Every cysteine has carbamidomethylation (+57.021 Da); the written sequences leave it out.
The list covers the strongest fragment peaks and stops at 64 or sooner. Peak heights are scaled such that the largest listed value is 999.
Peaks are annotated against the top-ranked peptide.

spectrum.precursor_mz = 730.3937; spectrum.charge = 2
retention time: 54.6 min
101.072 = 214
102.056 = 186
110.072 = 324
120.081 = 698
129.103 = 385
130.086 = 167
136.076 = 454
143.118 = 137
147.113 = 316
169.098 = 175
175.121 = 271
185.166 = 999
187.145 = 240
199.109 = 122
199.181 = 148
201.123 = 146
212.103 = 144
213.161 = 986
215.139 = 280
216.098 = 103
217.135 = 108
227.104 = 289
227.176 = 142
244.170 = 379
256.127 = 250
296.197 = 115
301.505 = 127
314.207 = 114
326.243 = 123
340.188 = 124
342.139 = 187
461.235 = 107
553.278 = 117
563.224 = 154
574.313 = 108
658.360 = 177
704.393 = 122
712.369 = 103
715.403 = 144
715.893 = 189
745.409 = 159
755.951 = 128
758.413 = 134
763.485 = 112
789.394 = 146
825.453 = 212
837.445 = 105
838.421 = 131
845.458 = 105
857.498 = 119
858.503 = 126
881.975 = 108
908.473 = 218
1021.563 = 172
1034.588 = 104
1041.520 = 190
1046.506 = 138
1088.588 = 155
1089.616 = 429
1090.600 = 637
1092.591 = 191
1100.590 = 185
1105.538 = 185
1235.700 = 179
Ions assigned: [(101.072, "immonium Q"), (102.056, "immonium E"), (110.072, "immonium H"), (129.103, "y1-18"), (130.086, "y1-17"), (136.076, "immonium Y"), (147.113, "y1"), (244.170, "y2"), (563.224, "b4"), (789.394, "b6"), (1034.588, "y9"), (1046.506, "b8")]
Best hit: [Formyl]-AYYHLLEQVAPK
Match confidence: speculative
Not ruled out: none
Observed mass: 1458.773 Da

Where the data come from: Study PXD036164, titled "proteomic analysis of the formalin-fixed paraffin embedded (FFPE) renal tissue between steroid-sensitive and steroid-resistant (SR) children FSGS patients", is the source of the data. The sample under study is from Homo sapiens. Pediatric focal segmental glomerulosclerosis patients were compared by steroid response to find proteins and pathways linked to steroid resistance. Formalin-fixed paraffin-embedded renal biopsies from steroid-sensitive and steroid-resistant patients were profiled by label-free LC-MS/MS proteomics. FFPE sections deparaffinized (xylene, ethanol series), lysed/reduced/alkylated at 99°C, trypsin digested, C18 desalted; EASY-nLC 1200 C18 75 min gradient on Q Exactive HF-X, DDA, HCD. Sample details: material: kidney biopsy, formalin-fixed paraffin-embedded; clinical group: focal segmental glomerulosclerosis (children). Cleaved with trypsin. For these spectra the fragmentation method was HCD.